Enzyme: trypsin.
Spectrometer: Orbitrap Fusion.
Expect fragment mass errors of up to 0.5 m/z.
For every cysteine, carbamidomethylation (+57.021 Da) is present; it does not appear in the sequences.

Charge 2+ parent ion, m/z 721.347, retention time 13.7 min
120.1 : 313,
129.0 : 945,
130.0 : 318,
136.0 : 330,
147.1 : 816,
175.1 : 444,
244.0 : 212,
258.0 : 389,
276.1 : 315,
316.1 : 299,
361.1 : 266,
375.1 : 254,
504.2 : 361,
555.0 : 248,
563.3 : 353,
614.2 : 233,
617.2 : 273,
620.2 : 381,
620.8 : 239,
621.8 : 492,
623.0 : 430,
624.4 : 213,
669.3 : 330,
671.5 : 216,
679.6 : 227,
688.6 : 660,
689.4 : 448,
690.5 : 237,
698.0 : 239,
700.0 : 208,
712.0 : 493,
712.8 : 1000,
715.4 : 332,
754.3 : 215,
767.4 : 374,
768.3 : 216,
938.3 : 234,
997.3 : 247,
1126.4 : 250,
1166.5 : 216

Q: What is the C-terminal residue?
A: K, lysine.

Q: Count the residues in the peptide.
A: 12 residues.

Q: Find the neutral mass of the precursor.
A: It comes to 1440.679 Da, via (m/z − 1.00728) × 2.

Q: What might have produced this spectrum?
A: SDIENEHIEVEK, probability 99%

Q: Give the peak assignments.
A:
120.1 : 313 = unknown,
129.0 : 945 = y1-H2O,
130.0 : 318 = unknown,
136.0 : 330 = unknown,
147.1 : 816 = y1,
175.1 : 444 = a2,
244.0 : 212 = unknown,
258.0 : 389 = y2-H2O,
276.1 : 315 = y2,
316.1 : 299 = b3,
361.1 : 266 = unknown,
375.1 : 254 = y3,
504.2 : 361 = y4,
555.0 : 248 = unknown,
563.3 : 353 = unknown,
614.2 : 233 = unknown,
617.2 : 273 = y5,
620.2 : 381 = y10++,
620.8 : 239 = unknown,
621.8 : 492 = unknown,
623.0 : 430 = unknown,
624.4 : 213 = unknown,
669.3 : 330 = unknown,
671.5 : 216 = unknown,
679.6 : 227 = unknown,
688.6 : 660 = unknown,
689.4 : 448 = unknown,
690.5 : 237 = unknown,
698.0 : 239 = unknown,
700.0 : 208 = unknown,
712.0 : 493 = precursor-H2O++,
712.8 : 1000 = unknown,
715.4 : 332 = unknown,
754.3 : 215 = y6,
767.4 : 374 = unknown,
768.3 : 216 = unknown,
938.3 : 234 = b8,
997.3 : 247 = y8,
1126.4 : 250 = y9,
1166.5 : 216 = b10

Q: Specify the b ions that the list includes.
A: b3, b8 and b10.

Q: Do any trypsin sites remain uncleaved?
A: No missed sites.

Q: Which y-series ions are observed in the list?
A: y1, y2, y3, y4, y5, y6, y8, y9 and y10.

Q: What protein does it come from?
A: LD24714p (Prp40, Q9VQK5, Drosophila melanogaster), residues 664 to 675.